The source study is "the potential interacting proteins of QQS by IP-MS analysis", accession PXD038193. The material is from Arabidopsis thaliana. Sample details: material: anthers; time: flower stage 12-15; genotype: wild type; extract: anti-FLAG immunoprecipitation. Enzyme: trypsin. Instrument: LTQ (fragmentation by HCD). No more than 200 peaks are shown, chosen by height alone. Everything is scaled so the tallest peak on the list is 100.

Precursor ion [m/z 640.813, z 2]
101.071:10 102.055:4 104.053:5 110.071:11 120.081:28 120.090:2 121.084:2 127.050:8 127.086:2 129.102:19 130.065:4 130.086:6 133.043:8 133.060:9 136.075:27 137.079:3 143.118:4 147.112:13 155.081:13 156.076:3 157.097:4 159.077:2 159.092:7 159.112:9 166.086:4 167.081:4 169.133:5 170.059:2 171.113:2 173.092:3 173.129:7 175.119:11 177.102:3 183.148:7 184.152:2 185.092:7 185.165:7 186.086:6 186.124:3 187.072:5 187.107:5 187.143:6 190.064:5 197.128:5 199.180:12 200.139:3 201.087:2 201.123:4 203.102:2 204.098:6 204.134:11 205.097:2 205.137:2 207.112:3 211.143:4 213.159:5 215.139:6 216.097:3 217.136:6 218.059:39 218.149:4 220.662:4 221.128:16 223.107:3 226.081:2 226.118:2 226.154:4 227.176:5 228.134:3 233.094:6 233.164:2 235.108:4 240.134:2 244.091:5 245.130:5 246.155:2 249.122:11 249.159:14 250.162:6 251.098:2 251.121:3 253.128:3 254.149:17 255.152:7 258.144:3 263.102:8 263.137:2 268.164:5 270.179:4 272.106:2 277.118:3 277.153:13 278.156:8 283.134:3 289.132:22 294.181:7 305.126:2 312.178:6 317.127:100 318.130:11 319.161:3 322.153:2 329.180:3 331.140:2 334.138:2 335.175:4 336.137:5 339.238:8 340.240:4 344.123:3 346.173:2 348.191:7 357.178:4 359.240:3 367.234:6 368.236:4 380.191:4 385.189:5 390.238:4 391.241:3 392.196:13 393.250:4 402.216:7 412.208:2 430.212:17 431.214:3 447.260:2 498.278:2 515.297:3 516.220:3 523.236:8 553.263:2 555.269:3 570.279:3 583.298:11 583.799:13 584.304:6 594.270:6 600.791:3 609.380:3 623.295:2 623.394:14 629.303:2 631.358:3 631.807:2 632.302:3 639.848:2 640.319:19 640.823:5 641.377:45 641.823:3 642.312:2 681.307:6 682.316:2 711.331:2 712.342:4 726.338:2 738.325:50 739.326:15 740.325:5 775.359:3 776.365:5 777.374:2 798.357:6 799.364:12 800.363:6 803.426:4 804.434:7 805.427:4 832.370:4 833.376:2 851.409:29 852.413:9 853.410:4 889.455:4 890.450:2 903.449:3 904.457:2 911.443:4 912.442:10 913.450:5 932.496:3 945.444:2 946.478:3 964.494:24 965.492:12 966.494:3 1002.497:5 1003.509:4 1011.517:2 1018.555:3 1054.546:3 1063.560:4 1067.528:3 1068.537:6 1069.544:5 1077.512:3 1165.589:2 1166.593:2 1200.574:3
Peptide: C[Carbamidomethyl]GVLIGSAMGGMK
Confidence: firm, 98%
Molecular formula: C52H93N15O16S3 | Explained intensity: 35% | Measured neutral mass: 1279.611 Da
Ion assignments: 104.05 is immonium M; 129.10 is y1-18; 130.09 is y1-17; 133.04 is a1; 147.11 is y1; 190.06 is a2; 216.10 is internal-GSA; 218.06 is b2; 240.13 is internal-IGS-18; 258.14 is internal-IGS; 270.18 is internal-GVL; 289.13 is a3; 317.13 is b3; 318.13 is b3 M+1; 329.18 is internal-IGSA; 335.18 is y3; 392.20 is y4; 402.22 is a4; 430.21 is b4; 431.21 is b4 M+1; 523.24 is y5; 594.27 is y6; 631.81 is p-18^2; 632.30 is p-17^2; 681.31 is y7; 682.32 is y7 M+1; 738.33 is y8; 739.33 is y8 M+1; 740.33 is y8 M+2; 851.41 is y9; 852.41 is y9 M+1; 853.41 is y9 M+2; 946.48 is y10-18; 964.49 is y10; 965.49 is y10 M+1; 966.49 is y10 M+2; 1063.56 is y11